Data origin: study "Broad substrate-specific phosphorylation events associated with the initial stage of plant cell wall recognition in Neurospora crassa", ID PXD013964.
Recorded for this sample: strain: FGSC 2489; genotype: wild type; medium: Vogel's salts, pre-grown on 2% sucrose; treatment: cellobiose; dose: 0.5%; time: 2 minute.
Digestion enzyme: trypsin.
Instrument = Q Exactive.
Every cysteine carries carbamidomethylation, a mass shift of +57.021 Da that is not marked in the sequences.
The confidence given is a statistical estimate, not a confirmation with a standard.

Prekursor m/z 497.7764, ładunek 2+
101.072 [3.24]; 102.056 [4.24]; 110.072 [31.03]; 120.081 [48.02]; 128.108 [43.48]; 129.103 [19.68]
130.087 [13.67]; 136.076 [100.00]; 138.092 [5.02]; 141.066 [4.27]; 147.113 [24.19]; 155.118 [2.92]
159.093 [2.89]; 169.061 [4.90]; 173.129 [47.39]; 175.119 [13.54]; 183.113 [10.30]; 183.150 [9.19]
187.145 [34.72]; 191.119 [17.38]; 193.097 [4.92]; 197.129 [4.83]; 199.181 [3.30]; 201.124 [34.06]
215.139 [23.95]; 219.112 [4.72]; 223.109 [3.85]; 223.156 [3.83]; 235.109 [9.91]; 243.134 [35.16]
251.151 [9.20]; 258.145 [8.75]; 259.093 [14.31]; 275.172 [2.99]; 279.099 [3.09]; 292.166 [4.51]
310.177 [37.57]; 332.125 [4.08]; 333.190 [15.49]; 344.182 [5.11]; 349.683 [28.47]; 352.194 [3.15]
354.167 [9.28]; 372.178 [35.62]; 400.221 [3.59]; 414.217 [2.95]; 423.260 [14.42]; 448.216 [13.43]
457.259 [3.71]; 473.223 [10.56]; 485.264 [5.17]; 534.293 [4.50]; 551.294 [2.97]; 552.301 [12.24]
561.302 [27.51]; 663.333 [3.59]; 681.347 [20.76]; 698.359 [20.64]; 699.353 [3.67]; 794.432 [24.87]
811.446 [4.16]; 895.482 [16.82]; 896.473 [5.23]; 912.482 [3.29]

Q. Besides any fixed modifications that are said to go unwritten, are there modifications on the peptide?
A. No modifications to list.

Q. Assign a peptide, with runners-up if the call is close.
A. VTLEELYK
Match probability: 99%

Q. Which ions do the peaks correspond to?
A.
imm E: 102.056
y(1)-H2O+: 129.103
y(1)-NH3+: 130.087
imm Y: 136.076
y(1)+: 147.113
a(2)+: 173.129
b(2)-H2O+: 183.113
b(2)+: 201.124
y(2)-H2O+: 292.166
y(2)+: 310.177
int(TLE): 344.182
int(LEE-H2O): 354.167
int(LEE): 372.178
y(3)+: 423.260
int(TLEE): 473.223
int(LEEL): 485.264
y(4)-H2O+: 534.293
y(4)+: 552.301
y(5)-H2O+: 663.333
y(5)+: 681.347
y(6)+: 794.432
y(7)+: 895.482